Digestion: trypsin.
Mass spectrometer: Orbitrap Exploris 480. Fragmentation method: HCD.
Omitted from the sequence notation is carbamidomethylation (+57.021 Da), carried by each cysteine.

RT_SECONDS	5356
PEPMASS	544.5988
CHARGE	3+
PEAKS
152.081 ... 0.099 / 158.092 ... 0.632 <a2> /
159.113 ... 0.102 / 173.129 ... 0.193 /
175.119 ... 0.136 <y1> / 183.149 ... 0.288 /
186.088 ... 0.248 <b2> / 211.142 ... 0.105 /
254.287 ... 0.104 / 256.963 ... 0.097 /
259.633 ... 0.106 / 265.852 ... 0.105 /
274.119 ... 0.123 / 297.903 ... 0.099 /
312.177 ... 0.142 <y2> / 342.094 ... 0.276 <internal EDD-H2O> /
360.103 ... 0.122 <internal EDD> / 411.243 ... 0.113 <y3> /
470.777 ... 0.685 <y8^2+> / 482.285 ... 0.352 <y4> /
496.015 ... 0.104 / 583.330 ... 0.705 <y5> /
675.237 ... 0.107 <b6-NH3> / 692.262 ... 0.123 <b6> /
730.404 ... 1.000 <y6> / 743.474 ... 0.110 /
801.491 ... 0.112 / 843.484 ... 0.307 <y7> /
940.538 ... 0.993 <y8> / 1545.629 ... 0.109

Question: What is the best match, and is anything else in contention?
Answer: NAEDDFPLFTAVHR - very strong

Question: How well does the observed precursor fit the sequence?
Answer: The mass error is +0.4 ppm, as the calculated m/z is 544.5986.

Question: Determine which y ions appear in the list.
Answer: y1, y2, y3, y4, y5, y6, y7 and y8.

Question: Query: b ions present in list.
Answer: b2 and b6.

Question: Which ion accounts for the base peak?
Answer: m/z 730.404 is assigned as y6, that is, the last 6 residues (FTAVHR), charge 1+.